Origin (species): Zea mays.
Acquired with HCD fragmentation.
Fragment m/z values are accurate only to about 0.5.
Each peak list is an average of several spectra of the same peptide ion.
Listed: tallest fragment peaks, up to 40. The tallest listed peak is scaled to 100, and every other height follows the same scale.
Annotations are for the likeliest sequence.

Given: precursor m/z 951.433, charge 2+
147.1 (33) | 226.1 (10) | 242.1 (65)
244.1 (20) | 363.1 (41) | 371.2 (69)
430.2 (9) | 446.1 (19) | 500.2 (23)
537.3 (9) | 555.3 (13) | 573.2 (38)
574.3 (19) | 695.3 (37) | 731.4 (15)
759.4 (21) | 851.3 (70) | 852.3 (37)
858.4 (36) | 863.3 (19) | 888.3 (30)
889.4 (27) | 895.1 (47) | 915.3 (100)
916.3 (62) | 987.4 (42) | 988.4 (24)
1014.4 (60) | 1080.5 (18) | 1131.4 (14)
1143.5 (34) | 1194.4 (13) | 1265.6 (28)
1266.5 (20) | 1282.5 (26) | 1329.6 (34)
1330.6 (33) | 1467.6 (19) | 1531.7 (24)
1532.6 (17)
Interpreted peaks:
147.1	y1 +K
363.1	y3 +TD
695.3	y6 +NAM[Oxidation]
858.4	y7 +Y
915.3	y8 +G
1014.4	y9 +V
1143.5	y10 +E
1329.6	y11 +W
1531.7	y13 +SD
895.1	y15++ +KE
242.1	b2 +IK
371.2	b3 +E
573.2	b5 +SD
759.4	b6 +W
888.3	b7 +E
987.4	b8 +V
244.1	y2-H2O
555.3	b5-H2O
430.2	a4
731.4	a6
574.3	b5 isotope
916.3	y8 isotope
988.4	b8 isotope
1330.6	y11 isotope
1532.6	y13 isotope
Proposed sequence: IKESDWEVGYNAM[Oxidation]TDK (0.99)
Modifications: oxidation on M13 | Calculated mass: 1900.8513 Da | Share of listed intensity explained: 72% | Bonds covered: 11 of 15 | Residues the ladder does not order: S4-D5, N11-M13, T14-D15